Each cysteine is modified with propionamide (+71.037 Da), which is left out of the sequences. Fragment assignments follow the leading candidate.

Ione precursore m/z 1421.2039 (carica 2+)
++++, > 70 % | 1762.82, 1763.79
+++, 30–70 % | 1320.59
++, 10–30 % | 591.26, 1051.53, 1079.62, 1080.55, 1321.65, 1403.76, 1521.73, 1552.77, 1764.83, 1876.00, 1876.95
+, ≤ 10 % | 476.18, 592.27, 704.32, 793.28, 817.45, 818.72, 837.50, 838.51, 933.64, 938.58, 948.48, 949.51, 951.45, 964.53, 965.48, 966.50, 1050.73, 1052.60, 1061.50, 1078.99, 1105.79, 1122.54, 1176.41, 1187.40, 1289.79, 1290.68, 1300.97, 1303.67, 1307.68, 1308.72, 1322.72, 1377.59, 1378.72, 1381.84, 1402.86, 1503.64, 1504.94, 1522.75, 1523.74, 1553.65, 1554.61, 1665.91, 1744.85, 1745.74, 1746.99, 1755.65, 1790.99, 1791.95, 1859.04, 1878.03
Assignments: 476.18 -> y4+ | 591.26 -> y5+ | 704.32 -> y6+ | 817.45 -> y7+ | 964.53 -> y8+ | 1051.53 -> y9+ | 1122.54 -> y10+ | 1320.59 -> y12+ | 1552.77 -> y14+ | 1665.91 -> y15+ | 1762.82 -> y16+ | 1876.00 -> y17+ | 837.50 -> b7+ | 966.50 -> b8+ | 1079.62 -> b9+ | 1289.79 -> b11+ | 1521.73 -> b13+ | 1790.99 -> b16+ | 1303.67 -> y12-NH3+ | 1744.85 -> y16-H2O+ | 1859.04 -> y17-NH3+ | 948.48 -> b8-H2O+ | 1061.50 -> b9-H2O+ | 1402.86 -> b12-H2O+ | 1403.76 -> b12-NH3+ | 592.27 -> y5+ M+1 | 838.51 -> b7+ M+1 | 1052.60 -> y9+ M+1 | 1080.55 -> b9+ M+1 | 1290.68 -> b11+ M+1 | 1321.65 -> y12+ M+1 | 1522.75 -> b13+ M+1 | 1553.65 -> y14+ M+1 | 1745.74 -> y16-H2O+ M+1 | 1763.79 -> y16+ M+1 | 1791.95 -> b16+ M+1 | 1876.95 -> y17+ M+1
Candidate: IQEVYFGELPLMTPTASFIIN(deam)GDER (98%)
Mods: deamidation on N21
Elemental formula: C129H197N29O41S
Mass error: -0.4 ppm
Share of listed intensity explained: 81%
Bond coverage: 13 of 24
Order taken from the database: I1-G7, M12-T13, P14-T15, G22-R25

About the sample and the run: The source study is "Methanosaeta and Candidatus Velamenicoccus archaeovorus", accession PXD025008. Protein digestion was performed with trypsin. The fragmentation method was CID, and the measurements were made on LTQ Orbitrap Velos. Fragment masses are of low resolution, good to about 0.5 m/z.